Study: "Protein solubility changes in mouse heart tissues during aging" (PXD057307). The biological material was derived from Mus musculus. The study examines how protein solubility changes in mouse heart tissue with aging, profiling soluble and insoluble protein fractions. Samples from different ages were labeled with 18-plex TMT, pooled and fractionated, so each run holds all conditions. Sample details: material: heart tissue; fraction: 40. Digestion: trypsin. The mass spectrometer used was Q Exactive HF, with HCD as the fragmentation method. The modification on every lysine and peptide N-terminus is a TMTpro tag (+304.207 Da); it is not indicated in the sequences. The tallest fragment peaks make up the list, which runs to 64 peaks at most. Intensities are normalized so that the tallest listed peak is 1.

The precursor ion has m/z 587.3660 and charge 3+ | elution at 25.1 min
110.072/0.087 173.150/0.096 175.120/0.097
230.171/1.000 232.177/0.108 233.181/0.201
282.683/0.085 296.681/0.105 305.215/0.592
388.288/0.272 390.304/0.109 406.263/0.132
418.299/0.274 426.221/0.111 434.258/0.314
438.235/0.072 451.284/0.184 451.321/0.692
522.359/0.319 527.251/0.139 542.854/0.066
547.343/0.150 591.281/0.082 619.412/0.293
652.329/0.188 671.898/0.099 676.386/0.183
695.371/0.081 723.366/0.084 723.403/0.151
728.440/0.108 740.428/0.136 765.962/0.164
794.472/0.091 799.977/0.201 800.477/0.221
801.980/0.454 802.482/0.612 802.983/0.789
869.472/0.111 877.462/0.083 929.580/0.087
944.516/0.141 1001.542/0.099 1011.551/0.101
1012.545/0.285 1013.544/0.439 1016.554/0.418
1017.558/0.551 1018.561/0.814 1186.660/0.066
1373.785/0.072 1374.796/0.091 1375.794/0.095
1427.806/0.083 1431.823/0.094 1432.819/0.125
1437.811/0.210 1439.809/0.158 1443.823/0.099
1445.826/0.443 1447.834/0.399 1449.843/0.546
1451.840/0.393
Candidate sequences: {"LEESNKK": "highly likely"}
Mods: only the fixed ones; Formula: C59[13C]21H137N13[15N]6O23; Calculated mass: 1759.0661 Da; Precursor mass error: +5.7 ppm; Explained intensity: 15%; Bond coverage: 5 of 6; Organism: Mus musculus; Precursor neutral mass: 1759.076 Da
Assigned peaks: {"y1": 451.321, "y4 2+": 542.854, "y6 2+": 671.898, "b1": 418.299, "b2": 547.343, "b3": 676.386, "b5": 877.462, "a1": 390.304, "cleaved tag": 305.215}